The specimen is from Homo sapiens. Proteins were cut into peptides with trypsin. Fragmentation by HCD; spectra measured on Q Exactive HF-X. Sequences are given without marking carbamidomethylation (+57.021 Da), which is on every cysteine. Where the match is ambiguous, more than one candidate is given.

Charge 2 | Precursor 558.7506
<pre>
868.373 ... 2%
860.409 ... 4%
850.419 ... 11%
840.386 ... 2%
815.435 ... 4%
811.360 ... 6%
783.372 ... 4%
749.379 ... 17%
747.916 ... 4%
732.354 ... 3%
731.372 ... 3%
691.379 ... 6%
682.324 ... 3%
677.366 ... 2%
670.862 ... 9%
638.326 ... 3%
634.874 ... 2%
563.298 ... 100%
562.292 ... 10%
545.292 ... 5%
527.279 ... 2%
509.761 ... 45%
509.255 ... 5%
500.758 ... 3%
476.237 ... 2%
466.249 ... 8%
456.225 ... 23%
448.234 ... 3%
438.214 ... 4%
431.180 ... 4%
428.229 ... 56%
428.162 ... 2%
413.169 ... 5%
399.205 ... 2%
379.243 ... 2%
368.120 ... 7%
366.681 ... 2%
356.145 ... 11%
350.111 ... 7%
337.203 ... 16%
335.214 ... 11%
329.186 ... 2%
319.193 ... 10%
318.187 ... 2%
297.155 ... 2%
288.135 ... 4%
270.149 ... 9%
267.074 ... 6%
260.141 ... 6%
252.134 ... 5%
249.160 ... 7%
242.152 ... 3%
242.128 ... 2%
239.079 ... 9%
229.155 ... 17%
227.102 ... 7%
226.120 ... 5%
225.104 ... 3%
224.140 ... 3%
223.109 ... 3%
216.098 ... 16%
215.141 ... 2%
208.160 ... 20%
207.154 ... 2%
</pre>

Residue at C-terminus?
Lysine (K).

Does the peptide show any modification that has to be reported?
Reportable modification: yes; phosphorylation on S1 and a SILAC label on K9.

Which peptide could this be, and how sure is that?
#1 S(ph)VTWPEEGK(+4) [0.99]

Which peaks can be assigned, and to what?
y2 at 208.160 | y3 at 337.203 | y4 at 466.249 | y5 at 563.298 | y6 at 749.379 | y7 at 850.419 | b2 at 267.074 | b3 at 368.120 | y3-H2O at 319.193 | y4-H2O at 448.234 | y5-H2O at 545.292 | y6-H2O at 731.372 | y6-NH3 at 732.354 | y6-NH3++ at 366.681 | b3-H3PO4 at 270.149 | b3-H2O at 350.111 | b4-H3PO4 at 456.225 | b6-H3PO4 at 682.324 | b7-H3PO4 at 811.360 | a2 at 239.079 | precursor-H3PO4++ at 509.761 | internal PE at 227.102 | internal TW-CO at 260.141 | internal TW at 288.135 | internal PEE at 356.145 | internal PEEG at 413.169

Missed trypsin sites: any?
No, none.

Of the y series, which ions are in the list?
y2, y3, y4, y5, y6 and y7.

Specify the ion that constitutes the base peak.
Ion y5 is the peak at m/z 563.298: the last 5 residues (PEEGK), charge 1+.